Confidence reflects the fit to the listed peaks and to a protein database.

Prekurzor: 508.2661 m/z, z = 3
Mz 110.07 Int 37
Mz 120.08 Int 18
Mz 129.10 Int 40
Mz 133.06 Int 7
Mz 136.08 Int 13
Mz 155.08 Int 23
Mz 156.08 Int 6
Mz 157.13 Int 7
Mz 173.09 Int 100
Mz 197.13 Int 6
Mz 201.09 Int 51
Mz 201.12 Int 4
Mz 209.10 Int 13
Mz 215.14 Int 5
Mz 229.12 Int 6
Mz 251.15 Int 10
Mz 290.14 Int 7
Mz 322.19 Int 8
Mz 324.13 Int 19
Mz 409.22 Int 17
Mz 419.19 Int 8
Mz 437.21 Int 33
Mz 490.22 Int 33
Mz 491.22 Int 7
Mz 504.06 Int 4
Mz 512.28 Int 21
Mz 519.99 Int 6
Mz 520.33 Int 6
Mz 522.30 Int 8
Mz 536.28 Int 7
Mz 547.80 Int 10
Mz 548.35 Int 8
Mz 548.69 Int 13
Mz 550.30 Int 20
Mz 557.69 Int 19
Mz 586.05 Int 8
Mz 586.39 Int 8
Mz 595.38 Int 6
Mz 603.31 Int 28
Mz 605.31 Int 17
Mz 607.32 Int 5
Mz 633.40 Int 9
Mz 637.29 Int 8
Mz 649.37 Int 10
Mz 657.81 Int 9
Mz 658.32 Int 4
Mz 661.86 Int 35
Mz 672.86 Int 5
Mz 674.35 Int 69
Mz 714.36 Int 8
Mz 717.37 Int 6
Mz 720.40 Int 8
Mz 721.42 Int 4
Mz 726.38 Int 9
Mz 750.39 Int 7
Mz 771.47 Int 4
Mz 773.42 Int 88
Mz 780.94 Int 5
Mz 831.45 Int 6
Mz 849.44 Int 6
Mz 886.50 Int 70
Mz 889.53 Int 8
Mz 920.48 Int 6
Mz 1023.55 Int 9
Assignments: 290.14 y2; 419.19 y3; 490.22 y4; 603.31 y5; 674.35 y6; 773.42 y7; 886.50 y8; 1023.55 y9; 512.28 y9 2+; 547.80 y10 2+; 605.31 y11 2+; 661.86 y12 2+; 726.38 y13 2+; 201.09 b2; 637.29 b6; 849.44 b8; 920.48 b9; 717.37 y13-H2O 2+; 173.09 a2; 201.12 internal ID-CO; 209.10 internal AH; 229.12 internal ID; 251.15 internal HL; 322.19 internal AHL; 324.13 internal DAH; 437.21 internal IDAH; 110.07 Imm-H
Putative peptide: AEIDAHLVALAERD
Match probability: 99%
Formula: C65H107N19O23 | Intensity explained: 67% | Protein's organism: Homo sapiens | Residues whose order the peaks leave open: R13-D14

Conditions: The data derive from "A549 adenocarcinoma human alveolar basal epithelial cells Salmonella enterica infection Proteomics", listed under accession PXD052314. The study's record names Escherichia coli and Homo sapiens. Recorded for this sample: strain: A549; material: cells. The workflow contained no protease digestion step. The peptide ions were fragmented by HCD; the mass spectrometer was Orbitrap Exploris 480.